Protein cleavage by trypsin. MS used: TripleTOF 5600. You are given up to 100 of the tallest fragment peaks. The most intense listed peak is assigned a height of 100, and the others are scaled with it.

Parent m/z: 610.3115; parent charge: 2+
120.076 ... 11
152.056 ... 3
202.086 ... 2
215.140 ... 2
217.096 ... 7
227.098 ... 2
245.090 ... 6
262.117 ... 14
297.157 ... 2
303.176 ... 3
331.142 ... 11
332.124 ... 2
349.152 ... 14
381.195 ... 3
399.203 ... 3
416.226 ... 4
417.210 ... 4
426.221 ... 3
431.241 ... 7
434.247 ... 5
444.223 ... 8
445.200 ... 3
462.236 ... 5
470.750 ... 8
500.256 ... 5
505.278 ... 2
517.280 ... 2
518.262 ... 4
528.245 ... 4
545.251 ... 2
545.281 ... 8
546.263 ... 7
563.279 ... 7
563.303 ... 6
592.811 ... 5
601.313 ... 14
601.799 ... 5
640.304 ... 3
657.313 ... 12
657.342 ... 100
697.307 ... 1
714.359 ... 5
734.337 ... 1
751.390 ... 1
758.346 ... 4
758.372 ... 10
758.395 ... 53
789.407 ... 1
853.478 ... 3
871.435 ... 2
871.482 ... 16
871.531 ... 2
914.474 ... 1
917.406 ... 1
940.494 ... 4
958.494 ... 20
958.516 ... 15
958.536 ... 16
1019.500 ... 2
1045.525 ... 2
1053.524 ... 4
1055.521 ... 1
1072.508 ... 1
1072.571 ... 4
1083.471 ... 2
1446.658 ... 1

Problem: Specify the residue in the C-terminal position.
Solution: Arginine, written R.

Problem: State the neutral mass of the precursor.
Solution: A neutral mass of 1218.608 Da follows from (m/z − 1.00728) × 2.

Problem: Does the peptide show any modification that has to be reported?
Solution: Negative.

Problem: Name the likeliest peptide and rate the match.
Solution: FNSLTPEQQR
Est. probability: 0.99

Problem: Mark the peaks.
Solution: 215.140 = internal-LT; 245.090 = b2-NH3; 262.117 = b2; 303.176 = y2; 331.142 = b3-H2O; 332.124 = b3-NH3; 349.152 = b3; 431.241 = y3; 444.223 = b4-H2O; 445.200 = b4-NH3; 462.236 = b4; 470.750 = y8-H2O++; 545.281 = b5-H2O; 546.263 = b5-NH3; 563.279 = b5; 601.313 = parent-H2O++; 601.799 = parent-NH3++; 640.304 = y5-NH3; 657.342 = y5; 758.372 = y6; 940.494 = y8-H2O; 958.494 = y8; 1055.521 = y9-NH3

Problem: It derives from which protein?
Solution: Autonomous glycyl radical cofactor (grcA, P68067), residues 107 to 116.